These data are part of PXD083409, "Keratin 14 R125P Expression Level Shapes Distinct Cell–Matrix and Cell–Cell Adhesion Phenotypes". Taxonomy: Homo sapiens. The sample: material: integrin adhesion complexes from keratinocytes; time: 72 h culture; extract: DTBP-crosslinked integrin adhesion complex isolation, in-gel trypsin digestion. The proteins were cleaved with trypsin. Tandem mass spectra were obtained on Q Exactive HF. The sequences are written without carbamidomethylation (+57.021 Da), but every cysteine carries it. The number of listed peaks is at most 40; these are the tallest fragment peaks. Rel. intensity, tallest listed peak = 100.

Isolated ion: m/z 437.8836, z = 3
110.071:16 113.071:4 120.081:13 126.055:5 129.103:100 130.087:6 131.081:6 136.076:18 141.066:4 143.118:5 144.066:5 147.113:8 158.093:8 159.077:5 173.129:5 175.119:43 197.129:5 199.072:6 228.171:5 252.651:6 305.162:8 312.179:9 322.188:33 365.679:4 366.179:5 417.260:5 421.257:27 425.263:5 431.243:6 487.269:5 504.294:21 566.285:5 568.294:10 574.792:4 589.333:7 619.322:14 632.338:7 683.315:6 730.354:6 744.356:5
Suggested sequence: VKGTNEDM(ox)VFR
Match confidence: very strong, 98%
Modifications: oxidation on M8
Elemental formula: C55H90N16O19S
Precursor mass error: +0.1 ppm
Matched intensity: 41%
Species: Homo sapiens
Measured neutral mass: 1310.629 Da
Explained peaks: 120.081 = Imm-F | 158.093 = y(1)-NH3 | 175.119 = y(1) | 228.171 = b(2) | 305.162 = y(2)-NH3 | 322.188 = y(2) | 421.257 = y(3) | 504.294 = y(4)-CH4SO | 568.294 = y(4) | 619.322 = y(5)-CH4SO | 683.315 = y(5) | 744.356 = b(7)